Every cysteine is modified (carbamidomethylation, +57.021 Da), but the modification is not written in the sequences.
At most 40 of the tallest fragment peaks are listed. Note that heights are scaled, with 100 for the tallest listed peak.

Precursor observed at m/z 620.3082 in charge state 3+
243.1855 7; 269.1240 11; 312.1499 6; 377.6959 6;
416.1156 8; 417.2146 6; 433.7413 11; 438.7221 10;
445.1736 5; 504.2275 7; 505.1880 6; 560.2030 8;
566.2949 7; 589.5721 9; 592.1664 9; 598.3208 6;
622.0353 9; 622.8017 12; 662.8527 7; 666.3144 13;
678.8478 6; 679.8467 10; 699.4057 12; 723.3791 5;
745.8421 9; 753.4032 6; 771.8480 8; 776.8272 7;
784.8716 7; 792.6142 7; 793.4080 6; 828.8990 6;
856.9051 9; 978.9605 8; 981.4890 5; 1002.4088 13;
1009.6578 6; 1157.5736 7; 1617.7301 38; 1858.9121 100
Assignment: IKEGFESSDIHISPDGK (prob. 0.90)
Precursor error: -4.3 ppm; Cleavages seen: 6 of 16; Measured neutral mass: 1857.903 Da; Residues whose order the peaks leave open: I1-K2, E3-S8, H11-I12, S13-G16
Fragment annotation:
1858.9121  parent
1617.7301  y(15)
433.7413  y(8)(2+)
856.9051  b(16)(2+)
678.8478  b(12)(2+)
598.3208  y(6)-H2O
753.4032  y(7)
981.4890  y(9)

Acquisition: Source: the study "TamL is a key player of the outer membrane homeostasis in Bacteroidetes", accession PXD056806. The sample comes from Flavobacterium johnsoniae. Cleaved with trypsin. MS used: timsTOF Pro.